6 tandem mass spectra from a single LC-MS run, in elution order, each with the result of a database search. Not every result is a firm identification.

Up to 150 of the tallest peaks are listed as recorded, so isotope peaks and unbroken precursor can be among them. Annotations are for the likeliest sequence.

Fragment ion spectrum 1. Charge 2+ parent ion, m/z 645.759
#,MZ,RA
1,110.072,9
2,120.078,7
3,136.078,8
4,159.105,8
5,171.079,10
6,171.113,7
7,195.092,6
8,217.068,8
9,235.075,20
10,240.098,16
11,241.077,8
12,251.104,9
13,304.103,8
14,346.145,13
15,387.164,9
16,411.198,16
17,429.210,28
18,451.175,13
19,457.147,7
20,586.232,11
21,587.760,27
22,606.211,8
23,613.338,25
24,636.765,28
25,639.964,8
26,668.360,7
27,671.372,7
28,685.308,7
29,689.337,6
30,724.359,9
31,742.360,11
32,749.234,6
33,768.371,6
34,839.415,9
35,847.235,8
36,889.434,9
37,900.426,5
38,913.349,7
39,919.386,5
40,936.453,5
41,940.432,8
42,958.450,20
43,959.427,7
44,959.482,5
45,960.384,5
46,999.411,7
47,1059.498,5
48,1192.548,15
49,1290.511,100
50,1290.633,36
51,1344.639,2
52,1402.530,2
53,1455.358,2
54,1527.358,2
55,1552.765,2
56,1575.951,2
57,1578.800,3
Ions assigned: 1290.511: precursor, 636.765: precursor-H2O++, 429.210: y4, 613.338: y6, 235.075: b2, 958.450: y9-H3PO4, 411.198: y4-H2O, 586.232: b10++, 742.360: y7, 171.079: b2-CH4SO, 110.072: imm H, 724.359: y7-H2O, 889.434: y8, 217.068: b2-H2O, 120.078: imm F, 749.234: b6
Peptide matches: {"M[+15.9949]SS[+79.9663]FEALHTAT": "98%"}

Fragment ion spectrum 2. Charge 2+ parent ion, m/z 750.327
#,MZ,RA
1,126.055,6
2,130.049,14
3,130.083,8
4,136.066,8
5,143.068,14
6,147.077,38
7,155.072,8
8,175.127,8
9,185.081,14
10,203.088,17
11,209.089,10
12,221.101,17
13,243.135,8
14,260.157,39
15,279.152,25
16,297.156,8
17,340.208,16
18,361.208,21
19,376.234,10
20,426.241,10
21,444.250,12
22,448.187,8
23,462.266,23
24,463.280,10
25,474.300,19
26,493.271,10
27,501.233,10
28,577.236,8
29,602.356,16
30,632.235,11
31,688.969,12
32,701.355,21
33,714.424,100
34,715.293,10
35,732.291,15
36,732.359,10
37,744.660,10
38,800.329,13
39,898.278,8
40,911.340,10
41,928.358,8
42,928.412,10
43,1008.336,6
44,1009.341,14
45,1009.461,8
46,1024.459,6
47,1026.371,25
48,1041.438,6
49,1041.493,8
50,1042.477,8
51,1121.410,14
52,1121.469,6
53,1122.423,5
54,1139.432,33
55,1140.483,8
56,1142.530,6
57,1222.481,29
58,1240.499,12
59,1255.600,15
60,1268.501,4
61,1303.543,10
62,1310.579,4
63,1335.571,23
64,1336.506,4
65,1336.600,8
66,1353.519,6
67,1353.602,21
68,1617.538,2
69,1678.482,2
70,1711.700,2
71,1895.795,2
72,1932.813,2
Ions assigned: 260.157: y2, 147.077: y1, 1139.432: b10, 1222.481: b11-H2O, 1026.371: b9, 1335.571: b12-H2O, 701.355: precursor-H3PO4++, 1353.602: b12, 361.208: y3, 474.300: y4, 602.356: y5, 1255.600: b12-H3PO4, 130.049: y1-NH3, 1009.341: b9-NH3, 800.329: b8-H3PO4, 1240.499: b11, 632.235: b6-H3PO4, 243.135: y2-NH3, 297.156: int PAQ, 1041.493: b10-H3PO4, 448.187: b4, 1008.336: b9-H2O, 1142.530: b11-H3PO4, 1268.501: y11-H2O
Peptide matches: {"NVSM[+15.9949]DS[+79.9663]PAQITLQ": "99%"}

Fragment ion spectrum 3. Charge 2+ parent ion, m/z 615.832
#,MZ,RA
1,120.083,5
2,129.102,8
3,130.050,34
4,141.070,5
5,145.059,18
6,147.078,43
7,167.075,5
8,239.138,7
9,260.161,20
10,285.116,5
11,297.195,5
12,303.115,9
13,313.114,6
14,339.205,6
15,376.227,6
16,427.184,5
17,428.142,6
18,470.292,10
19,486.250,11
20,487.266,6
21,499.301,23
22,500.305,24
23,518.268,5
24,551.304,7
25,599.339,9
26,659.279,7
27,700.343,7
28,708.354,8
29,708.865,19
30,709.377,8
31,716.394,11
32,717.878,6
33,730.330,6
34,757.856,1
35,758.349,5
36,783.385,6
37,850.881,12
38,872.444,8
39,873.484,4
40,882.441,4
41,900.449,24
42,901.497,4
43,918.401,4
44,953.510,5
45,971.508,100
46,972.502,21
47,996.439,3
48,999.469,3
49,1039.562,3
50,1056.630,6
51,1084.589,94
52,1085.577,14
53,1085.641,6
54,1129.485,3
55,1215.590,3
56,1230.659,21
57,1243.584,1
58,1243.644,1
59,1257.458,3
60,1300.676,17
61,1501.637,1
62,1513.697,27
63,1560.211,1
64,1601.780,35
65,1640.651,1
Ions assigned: 971.508: b9, 1084.589: b10, 147.078: y1, 130.050: y1-NH3, 1230.659: precursor, 260.161: y2, 486.250: b9++, 470.292: b4, 599.339: b5, 339.205: b3-H2O, 783.385: b7-H2O, 953.510: b9-H2O, 882.441: b8-H2O
Peptide matches: {"KIDLESDVALQ": "60%"}

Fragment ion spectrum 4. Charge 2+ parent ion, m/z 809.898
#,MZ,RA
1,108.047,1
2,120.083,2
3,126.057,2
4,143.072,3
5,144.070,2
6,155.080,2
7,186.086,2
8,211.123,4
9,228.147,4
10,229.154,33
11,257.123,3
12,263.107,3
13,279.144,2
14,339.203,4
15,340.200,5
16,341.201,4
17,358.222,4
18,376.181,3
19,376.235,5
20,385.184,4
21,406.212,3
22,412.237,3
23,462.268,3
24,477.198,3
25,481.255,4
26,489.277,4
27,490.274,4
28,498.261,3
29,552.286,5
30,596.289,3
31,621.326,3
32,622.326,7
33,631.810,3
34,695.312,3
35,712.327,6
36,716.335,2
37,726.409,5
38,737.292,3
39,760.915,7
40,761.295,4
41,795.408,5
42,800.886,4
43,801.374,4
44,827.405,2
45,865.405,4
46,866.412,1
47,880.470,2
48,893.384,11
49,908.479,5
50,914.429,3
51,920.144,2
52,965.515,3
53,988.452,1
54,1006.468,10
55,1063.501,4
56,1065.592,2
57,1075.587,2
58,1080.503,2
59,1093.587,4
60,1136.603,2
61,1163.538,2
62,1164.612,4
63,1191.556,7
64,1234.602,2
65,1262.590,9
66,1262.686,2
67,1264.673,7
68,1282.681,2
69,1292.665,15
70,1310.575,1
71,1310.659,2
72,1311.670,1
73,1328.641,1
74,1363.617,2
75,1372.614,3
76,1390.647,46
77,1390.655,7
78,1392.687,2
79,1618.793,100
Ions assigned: 1618.793: precursor, 1390.647: b14, 229.154: y2, 1292.665: b14-H3PO4, 893.384: b9, 1006.468: b10, 1262.590: b13, 760.915: precursor-H3PO4++, 1191.556: b12, 795.408: b9-H3PO4, 552.286: b6-H3PO4, 908.479: b10-H3PO4, 726.409: y7, 1164.612: b13-H3PO4, 1063.501: b11, 481.255: b5-H3PO4, 385.184: int GQAQ, 800.886: precursor-H2O++, 339.203: y3-H2O, 801.374: precursor-NH3++, 228.147: b2, 1093.587: b12-H3PO4, 211.123: b2-NH3, 737.292: b7, 257.123: int GQA, 631.810: b13++, 965.515: b11-H3PO4, 1372.614: b14-H2O, 412.237: b4, 596.289: b12++, 1234.602: a13, 186.086: int GQ, 988.452: b10-H2O
Peptide matches: {"ARPSS[+79.9663]ASGVLGQAQPL": "75%", "ARPS[+79.9663]SASGVLGQAQPL": "15%", "ARPSSAS[+79.9663]GVLGQAQPL": "5%"}
Too few site-determining ions to place the modification firmly.

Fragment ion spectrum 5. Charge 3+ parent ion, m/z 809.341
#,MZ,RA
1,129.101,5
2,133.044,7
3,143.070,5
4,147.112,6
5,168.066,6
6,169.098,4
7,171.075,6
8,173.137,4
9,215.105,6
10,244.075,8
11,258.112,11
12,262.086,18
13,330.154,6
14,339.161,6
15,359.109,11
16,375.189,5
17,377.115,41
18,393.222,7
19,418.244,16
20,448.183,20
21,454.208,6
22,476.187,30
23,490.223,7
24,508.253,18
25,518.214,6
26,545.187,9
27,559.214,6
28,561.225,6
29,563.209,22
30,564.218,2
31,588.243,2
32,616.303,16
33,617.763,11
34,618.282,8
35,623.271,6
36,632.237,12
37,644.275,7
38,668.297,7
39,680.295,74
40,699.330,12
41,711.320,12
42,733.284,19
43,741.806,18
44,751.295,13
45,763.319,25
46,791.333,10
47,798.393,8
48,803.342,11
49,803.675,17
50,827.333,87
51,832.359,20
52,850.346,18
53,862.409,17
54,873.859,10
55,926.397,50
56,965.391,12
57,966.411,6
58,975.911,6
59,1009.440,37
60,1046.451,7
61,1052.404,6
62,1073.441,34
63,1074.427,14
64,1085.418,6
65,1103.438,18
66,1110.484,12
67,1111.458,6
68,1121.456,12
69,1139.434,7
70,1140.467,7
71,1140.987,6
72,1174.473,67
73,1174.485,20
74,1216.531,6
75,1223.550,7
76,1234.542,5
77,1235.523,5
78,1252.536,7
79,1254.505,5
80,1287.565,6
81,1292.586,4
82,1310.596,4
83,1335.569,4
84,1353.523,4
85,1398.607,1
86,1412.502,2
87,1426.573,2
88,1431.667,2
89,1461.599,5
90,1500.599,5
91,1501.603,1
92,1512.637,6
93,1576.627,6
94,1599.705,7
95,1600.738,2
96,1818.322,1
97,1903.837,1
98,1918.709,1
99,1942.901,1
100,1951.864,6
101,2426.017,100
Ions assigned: 2426.017: precursor, 680.295: y6, 1174.473: y10, 377.115: b3, 1009.440: y9-CH4SO, 1073.441: y9, 476.187: b4, 563.209: b5, 448.183: a4, 832.359: b8-H2O, 733.284: b7-H2O, 262.086: b2, 508.253: y4, 850.346: b8, 803.675: precursor-H2O+++ isotope, 751.295: b7, 965.391: b9, 1110.484: y10-CH4SO, 1121.456: b11-H2O, 632.237: b6-H2O, 359.109: b3-H2O, 803.342: precursor-H2O+++, 244.075: b2-H2O, 1252.536: b12, 133.044: a1, 393.222: y3, 644.275: y11++, 1139.434: b11, 1287.565: y11, 1576.627: y14, 147.112: y1, 623.271: y5, 975.911: y18++, 1052.404: b10, 1111.458: a11, 129.101: y1-H2O, 375.189: int VSST, 1234.542: b12-H2O, 1461.599: y13, 1310.596: y12-CH4SO, 1335.569: b13-H2O
Peptide matches: {"C[+57.0215]TDVSSTVDSSLTM[+31.9898]VMGDDM[+15.9949]VK": "50%", "C[+57.0215]TDVSSTVDSSLTMVM[+31.9898]GDDM[+15.9949]VK": "40%"}
Too few site-determining ions to place the modification firmly.

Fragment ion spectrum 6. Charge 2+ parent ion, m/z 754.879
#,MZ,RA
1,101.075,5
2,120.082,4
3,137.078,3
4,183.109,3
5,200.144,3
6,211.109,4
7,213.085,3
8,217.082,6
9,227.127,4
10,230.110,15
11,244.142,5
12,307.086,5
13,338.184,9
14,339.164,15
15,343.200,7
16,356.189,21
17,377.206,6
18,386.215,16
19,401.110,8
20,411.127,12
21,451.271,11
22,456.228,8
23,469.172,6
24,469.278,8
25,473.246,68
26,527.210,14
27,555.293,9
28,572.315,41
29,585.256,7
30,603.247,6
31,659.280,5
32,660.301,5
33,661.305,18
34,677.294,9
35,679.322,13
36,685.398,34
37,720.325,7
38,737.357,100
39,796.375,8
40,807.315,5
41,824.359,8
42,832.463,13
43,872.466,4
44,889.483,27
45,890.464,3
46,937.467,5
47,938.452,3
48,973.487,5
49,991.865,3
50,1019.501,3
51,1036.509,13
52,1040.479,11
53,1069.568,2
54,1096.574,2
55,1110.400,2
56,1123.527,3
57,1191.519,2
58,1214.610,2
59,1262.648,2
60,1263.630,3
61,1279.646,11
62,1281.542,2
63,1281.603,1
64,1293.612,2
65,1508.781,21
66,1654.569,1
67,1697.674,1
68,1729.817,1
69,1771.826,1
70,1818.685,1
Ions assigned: 473.246: y4, 572.315: y5, 685.398: y6, 889.483: y8, 356.189: b3, 386.215: y3, 230.110: y2, 339.164: b3-NH3, 1036.509: b9, 832.463: y7, 1040.479: y9, 1279.646: b11, 451.271: b4-H2O, 677.294: b6, 338.184: b3-H2O, 555.293: y5-NH3, 456.228: y4-NH3, 469.278: b4, 824.359: b7, 343.200: y6++, 603.247: b5-NH3, 469.172: int IC[+47.9847]GF, 659.280: b6-H2O, 872.466: y8-NH3, 120.082: imm F, 211.109: b2-NH3, 213.085: y2-NH3, 1019.501: b9-NH3, 1123.527: b10, 1263.630: y11-H2O, 1281.603: y11
Peptide matches: {"QVQIC[+47.9847]GFLVSRPN": "90%"}

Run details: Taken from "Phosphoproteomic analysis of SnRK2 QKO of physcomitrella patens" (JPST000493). The sample: organism: Physcomitrella patens. The proteins were cleaved with trypsin. Which instrument? TripleTOF 5600.